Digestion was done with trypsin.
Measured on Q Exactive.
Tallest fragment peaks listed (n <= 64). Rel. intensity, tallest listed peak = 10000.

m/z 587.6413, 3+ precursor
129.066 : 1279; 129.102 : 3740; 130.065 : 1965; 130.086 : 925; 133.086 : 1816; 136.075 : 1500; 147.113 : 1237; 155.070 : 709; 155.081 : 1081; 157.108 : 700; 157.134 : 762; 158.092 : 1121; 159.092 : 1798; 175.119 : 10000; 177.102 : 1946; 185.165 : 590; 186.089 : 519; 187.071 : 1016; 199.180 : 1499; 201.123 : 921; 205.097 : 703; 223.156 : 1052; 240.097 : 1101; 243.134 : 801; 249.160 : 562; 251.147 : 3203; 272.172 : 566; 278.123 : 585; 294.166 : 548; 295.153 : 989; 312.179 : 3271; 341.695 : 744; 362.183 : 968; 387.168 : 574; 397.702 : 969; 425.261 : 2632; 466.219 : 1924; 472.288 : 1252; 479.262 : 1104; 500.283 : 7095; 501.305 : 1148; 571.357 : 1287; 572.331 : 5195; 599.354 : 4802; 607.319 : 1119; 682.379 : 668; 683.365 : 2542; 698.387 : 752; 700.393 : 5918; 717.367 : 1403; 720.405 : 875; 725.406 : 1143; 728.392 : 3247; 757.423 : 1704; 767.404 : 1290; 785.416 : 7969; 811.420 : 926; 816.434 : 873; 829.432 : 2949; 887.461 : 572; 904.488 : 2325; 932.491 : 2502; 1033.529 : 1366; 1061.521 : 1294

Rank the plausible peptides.
1) RLTEVEGFEQFLHR, 99%

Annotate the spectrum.
y1 175.119, y2 312.179, y3 425.261, y4 572.331, y5 700.393, y6 829.432, y8 1033.529, b4 500.283, b5 599.354, b6 728.392, b7 785.416, b8 932.491, b9 1061.521, y1-H2O 157.108, y1-NH3 158.092, y2-H2O 294.166, y2-NH3 295.153, y5-NH3 683.365, y6-H2O 811.420, b7-H2O 767.404, a4 472.288, a5 571.357, a7 757.423, a8 904.488, internal GF-CO 177.102, internal EG 187.071, internal GF 205.097

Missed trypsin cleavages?
1 left uncut: after R1.